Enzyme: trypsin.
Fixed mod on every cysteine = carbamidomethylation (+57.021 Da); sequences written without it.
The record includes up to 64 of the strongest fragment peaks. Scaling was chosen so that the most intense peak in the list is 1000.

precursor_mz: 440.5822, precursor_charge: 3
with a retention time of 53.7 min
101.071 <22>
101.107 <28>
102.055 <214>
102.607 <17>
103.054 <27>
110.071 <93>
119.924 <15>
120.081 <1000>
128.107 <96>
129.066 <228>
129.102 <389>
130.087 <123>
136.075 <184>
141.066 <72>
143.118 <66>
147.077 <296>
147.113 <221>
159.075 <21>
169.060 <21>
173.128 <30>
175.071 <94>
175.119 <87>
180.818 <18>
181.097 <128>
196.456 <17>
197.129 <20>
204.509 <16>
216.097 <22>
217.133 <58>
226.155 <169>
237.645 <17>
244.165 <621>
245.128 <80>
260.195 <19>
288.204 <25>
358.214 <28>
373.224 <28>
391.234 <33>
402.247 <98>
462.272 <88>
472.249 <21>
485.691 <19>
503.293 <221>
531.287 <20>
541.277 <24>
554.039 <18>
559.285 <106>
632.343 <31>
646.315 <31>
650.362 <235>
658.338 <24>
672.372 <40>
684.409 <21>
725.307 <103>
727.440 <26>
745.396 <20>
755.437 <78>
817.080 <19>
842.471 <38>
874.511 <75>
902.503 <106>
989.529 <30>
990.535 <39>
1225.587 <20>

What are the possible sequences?
SSSIRDVIAFPK 99%

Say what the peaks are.
120.081 F immonium
244.165 y2
129.102 y1-H2O
147.077 a2
503.293 a5
147.113 y1
226.155 y2-H2O
130.087 y1-NH3
175.071 b2
462.272 y4
245.128 internal-FP
217.133 internal-FP-CO
391.234 y3
646.315 b6
373.224 y3-H2O
101.107 K immonium
472.249 internal-SIRD
531.287 b5

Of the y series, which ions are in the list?
y1, y2, y3 and y4.

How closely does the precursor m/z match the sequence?
The theoretical m/z is 440.5821, which gives an error of +0.2 ppm.

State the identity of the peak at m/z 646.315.
m/z 646.315 = b6; the first 6 residues (SSSIRD), charge 1+.

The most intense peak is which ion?
m/z: 120.081 | Ion: F immonium | Description: the immonium ion of phenylalanine